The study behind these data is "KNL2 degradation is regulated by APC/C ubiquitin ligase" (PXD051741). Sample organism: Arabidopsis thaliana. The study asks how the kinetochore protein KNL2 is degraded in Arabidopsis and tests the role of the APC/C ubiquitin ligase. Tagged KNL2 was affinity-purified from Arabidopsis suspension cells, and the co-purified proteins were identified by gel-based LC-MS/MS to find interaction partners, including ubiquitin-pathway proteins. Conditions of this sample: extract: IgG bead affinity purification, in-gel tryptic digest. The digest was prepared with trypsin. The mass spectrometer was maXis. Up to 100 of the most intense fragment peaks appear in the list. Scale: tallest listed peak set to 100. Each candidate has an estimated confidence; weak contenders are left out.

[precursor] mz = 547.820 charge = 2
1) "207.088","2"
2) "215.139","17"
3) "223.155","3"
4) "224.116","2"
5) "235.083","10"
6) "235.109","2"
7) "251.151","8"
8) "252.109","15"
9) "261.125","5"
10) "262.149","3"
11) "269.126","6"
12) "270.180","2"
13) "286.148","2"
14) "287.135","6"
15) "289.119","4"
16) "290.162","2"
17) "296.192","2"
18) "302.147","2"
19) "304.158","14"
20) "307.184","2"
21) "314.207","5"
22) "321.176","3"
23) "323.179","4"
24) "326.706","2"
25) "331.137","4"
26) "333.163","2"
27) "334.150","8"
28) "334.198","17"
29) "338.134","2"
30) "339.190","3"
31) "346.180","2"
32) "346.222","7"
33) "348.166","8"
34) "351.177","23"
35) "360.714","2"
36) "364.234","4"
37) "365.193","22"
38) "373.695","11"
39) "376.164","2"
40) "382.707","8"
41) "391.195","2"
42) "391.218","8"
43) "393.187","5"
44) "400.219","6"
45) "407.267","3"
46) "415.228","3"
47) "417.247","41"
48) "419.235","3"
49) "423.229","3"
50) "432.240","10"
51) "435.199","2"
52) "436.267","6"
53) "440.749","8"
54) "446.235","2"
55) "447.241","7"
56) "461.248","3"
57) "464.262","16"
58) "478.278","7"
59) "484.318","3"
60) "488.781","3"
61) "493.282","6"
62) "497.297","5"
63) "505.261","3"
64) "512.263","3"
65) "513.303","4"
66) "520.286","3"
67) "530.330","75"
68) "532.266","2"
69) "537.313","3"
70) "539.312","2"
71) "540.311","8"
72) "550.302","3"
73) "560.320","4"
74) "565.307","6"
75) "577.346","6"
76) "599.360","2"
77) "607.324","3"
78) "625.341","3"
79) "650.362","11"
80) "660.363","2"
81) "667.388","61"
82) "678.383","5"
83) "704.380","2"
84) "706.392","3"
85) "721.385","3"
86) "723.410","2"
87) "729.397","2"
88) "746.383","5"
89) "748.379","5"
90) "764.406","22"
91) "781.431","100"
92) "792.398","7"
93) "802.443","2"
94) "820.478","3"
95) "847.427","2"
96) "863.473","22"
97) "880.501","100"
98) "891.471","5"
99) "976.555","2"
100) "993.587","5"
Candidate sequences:
- TLVNHLIER, probability 0.99
Chemical formula: C48H83N15O14
Theoretical neutral mass: 1093.6244 Da
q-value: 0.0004
Observed mass: 1093.625 Da
Labelled peaks:
215.14,b2
223.16,internal HL-CO
224.12,internal NH-CO
251.15,internal HL
252.11,internal NH
286.15,y2-H2O
287.14,y2-NH3
296.19,b3-H2O
304.16,y2
314.21,b3
334.20,y5++
351.18,internal VNH
364.23,internal HLI
365.19,internal NHL
382.71,y6-NH3++
391.22,y6++
400.22,y3-NH3
417.25,y3
432.24,y7-NH3++
440.75,y7++
464.26,internal LVNH
478.28,internal NHLI
488.78,y8-NH3++
497.30,y8++
513.30,y4-NH3
530.33,y4
537.31,a5
539.31,precursor-NH3++
565.31,b5
650.36,y5-NH3
667.39,y5
678.38,b6
764.41,y6-NH3
781.43,y6
863.47,y7-NH3
880.50,y7
976.56,y8-NH3
993.59,y8